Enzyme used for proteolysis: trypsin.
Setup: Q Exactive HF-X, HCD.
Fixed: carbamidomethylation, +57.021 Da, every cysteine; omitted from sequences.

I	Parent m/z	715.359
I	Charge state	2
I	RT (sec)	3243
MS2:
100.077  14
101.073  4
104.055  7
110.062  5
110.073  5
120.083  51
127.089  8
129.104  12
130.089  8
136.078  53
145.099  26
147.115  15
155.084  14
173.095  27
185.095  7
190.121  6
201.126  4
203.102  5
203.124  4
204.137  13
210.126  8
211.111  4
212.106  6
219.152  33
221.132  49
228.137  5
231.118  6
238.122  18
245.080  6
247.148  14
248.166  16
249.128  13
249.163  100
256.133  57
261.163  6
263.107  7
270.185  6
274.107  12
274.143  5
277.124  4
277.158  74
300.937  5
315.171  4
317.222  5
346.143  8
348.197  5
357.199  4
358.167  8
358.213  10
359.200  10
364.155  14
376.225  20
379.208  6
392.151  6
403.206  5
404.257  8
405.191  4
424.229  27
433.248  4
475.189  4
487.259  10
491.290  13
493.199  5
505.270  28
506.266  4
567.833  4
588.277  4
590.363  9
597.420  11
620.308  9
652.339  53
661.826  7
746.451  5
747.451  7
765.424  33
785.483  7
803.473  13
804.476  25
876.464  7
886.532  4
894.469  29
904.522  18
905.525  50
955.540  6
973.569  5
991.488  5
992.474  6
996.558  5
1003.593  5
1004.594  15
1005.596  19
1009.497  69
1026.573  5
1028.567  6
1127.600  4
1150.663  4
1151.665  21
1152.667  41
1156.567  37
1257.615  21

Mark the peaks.
147.115 → y1
248.166 → y2
376.225 → y3
505.270 → y4
652.339 → y5
765.424 → y6
894.469 → y7
1009.497 → y8
1156.567 → y9
1257.615 → y10
173.095 → b2
274.143 → b3
129.104 → y1-H2O
130.089 → y1-NH3
358.213 → y3-H2O
359.200 → y3-NH3
487.259 → y4-H2O
876.464 → y7-H2O
991.488 → y8-H2O
992.474 → y8-NH3
620.308 → y10-H2O 2+
155.084 → b2-H2O
256.133 → b3-H2O
403.206 → b4-H2O
145.099 → a2
346.143 → internal TFD-H2O
358.167 → internal DEL
364.155 → internal TFD
392.151 → internal FDE
493.199 → internal TFDE
101.073 → immonium Q
120.083 → immonium F

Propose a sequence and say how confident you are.
1. ATTFDELFEQTK, 99%
Probable co-eluting peptide: YIFVTGGVVSSLGK/2 at m/z 713.91, with y2 204.137, b2 277.158, y3 317.222, y4 404.257, b3 424.229, y5 491.290, y6 590.363, y8 746.451, y9 803.473, y10 904.522, y11 1003.593, y12 1150.663